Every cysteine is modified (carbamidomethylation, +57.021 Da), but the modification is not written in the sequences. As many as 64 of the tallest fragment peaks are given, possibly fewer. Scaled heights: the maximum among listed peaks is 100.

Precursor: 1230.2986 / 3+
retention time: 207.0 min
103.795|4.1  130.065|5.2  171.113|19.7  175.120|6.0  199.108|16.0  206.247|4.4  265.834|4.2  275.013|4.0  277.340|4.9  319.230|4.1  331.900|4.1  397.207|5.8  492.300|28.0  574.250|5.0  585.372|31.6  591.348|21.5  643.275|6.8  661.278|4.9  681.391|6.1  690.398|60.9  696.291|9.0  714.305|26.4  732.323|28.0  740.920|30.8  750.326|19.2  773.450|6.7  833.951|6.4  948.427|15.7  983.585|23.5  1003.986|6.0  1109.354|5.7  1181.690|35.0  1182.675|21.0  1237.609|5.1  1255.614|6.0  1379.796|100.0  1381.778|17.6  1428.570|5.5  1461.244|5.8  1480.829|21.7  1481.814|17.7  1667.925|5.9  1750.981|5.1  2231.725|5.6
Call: GTTTGSSSAPTPSTVQTTTTSAWTPTPTPLSTPSIIR (90%)
PTMs: none; Theoretical neutral mass: 3687.8479 Da; Bond coverage: 10 of 36; Protein's organism: Homo sapiens
Peak labels:
internal-PT-CO: 171.113
y(1): 175.120
internal-PT: 199.108
internal-TPTP: 397.207
y(9)^2: 492.300
b(7)-H2O: 574.250
y(5): 585.372
y(11)^2: 591.348
b(8)-H2O: 661.278
y(13)-H2O^2: 681.391
y(13)^2: 690.398
b(9)-H2O: 732.323
y(14)^2: 740.920
b(9): 750.326
y(7): 773.450
y(15)^2: 833.951
b(11): 948.427
y(9): 983.585
y(11): 1181.690
y(13): 1379.796
y(14): 1480.829

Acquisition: The material is from Homo sapiens. Recorded for this sample: material: colorectal tissue, microdissected cells (FFPE); clinical group: cancer. The proteins were cleaved with trypsin. Fragmentation type: HCD.